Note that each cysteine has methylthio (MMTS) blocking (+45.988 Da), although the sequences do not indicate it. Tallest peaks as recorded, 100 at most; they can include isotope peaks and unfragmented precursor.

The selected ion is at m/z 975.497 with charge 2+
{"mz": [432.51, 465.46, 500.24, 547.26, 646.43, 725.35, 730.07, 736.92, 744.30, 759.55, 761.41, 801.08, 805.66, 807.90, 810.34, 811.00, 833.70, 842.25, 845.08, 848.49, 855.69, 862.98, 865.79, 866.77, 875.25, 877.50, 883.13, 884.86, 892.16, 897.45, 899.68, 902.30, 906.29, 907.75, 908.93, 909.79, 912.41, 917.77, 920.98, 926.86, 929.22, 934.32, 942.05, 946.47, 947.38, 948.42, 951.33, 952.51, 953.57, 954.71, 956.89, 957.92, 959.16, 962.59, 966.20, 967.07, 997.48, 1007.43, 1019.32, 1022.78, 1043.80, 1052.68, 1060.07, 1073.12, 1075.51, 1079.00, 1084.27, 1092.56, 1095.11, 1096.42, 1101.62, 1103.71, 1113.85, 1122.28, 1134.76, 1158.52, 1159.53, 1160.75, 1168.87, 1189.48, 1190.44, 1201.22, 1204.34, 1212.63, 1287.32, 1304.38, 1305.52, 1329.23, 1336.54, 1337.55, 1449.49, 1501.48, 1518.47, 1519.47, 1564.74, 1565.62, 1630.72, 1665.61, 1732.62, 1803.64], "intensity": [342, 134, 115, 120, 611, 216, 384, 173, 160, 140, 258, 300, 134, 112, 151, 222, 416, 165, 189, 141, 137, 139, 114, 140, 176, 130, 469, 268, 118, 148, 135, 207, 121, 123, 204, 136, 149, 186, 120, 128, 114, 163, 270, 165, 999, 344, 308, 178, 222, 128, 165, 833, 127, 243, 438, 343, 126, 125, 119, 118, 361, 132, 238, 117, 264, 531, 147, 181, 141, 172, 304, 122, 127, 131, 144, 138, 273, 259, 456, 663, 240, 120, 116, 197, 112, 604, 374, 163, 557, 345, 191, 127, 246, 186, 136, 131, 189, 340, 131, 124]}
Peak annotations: y5 = 547.26, y6 +V = 646.43, y9 +GED = 947.38, y10 +K = 1075.51, y11 +N = 1189.48, y12 +F = 1336.54, y13 +L = 1449.49, y13++ = 725.35, y14 +D = 1564.74, y15 +T = 1665.61, y15++ = 833.70, y16++ +V = 883.13, b8 = 875.25, b12 = 1304.38, b14 +VD = 1518.47, b16 +TL = 1732.62, b17 +A = 1803.64, b7-NH3 or y7-NH3 = 744.30, y7 or b7 = 761.41, parent-H2O++ = 966.20, y9 isotope = 948.42, y11 isotope = 1190.44, b12 isotope = 1305.52, y12 isotope = 1337.55, b14 isotope = 1519.47, y14 isotope = 1565.62
Likeliest peptide: NAVTDLFNKGEDVDTLAK (99%)
Modified residues: none | Share of listed intensity explained: 38% | Backbone bonds with an ion: 13 of 17 | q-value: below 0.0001 | Protein: Small ribosomal subunit protein mS35 mitochondrial conserved domain-containing protein (BEMITA_LOCUS3572, A0A9P0A529) | Organism: Bemisia tabaci | Precursor neutral mass: 1948.979 Da

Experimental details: The sample was obtained from Bemisia tabaci. Whole-body proteomes of nine laboratory-reared whitefly populations from two cryptic species (MEAM1 and MED) differing in their ability to transmit Tomato yellow leaf curl virus were compared. The aim was to find insect and bacterial symbiont proteins associated with efficient virus transmission, with three biological and three technical replicates per population. Conditions of this sample: material: whole adult insects; medium: cotton seedlings. Protease used: trypsin. Acquisition was done on LTQ Orbitrap Velos. Fragment masses are of low resolution, good to about 0.5 m/z.